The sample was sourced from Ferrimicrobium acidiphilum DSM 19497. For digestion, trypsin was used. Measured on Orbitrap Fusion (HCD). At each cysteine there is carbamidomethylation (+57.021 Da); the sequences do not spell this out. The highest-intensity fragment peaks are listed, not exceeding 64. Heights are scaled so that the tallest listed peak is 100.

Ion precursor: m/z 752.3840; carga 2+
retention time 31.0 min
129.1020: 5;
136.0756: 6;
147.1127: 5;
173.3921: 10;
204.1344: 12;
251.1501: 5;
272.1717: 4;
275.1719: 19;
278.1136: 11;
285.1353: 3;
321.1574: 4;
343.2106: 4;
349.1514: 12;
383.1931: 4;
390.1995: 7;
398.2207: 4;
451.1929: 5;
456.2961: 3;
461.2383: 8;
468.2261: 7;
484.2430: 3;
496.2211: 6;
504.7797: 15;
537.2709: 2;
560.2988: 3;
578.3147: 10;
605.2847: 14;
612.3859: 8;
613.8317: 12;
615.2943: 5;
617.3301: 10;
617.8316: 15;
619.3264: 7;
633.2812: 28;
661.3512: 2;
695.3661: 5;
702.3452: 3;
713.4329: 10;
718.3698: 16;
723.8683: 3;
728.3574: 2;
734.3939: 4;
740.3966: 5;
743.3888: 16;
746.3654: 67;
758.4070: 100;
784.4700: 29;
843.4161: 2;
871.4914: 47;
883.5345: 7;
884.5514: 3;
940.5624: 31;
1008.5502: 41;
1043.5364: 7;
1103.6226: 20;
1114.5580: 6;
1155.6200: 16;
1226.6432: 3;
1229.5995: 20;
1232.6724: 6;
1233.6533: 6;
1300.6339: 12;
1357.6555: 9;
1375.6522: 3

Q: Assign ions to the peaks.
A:
758.4070: y8
746.3654: b7
871.4914: y9
1008.5502: y10
633.2812: b6
1229.5995: b12
275.1719: y3
718.3698: a7
1155.6200: y11
743.3888: prec-H2O^2
504.7797: y10^2
605.2847: a6
349.1514: b4
204.1344: y2
1300.6339: b13
613.8317: y12^2
278.1136: b3
578.3147: y11^2
1357.6555: b14
461.2383: y5
390.1995: y4
468.2261: a5
1043.5364: b10
496.2211: b5
1114.5580: b11
136.0756: Y immonium
129.1020: y1-H2O
695.3661: y13^2
251.1501: internal HL
615.2943: b12^2
147.1127: y1
740.3966: y8-H2O
321.1574: a4
398.2207: internal FHL
1226.6432: y12
484.2430: internal PTVAD
285.1353: internal FH
560.2988: y6
723.8683: y14^2
661.3512: y7
728.3574: b7-H2O
843.4161: b8

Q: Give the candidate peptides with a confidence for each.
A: GGYAFHLPTVADAGK (0.99)

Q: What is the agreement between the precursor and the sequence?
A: Error +1.1 ppm vs. calculated m/z 752.3832.

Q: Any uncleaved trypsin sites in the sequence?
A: Zero.

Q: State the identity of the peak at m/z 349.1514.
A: The annotation at m/z 349.1514 is b4, which stands for the first 4 residues (GGYA), charge 1+.

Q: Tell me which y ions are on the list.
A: y1, y2, y3, y4, y5, y6, y7, y8, y9, y10, y11, y12, y13 and y14.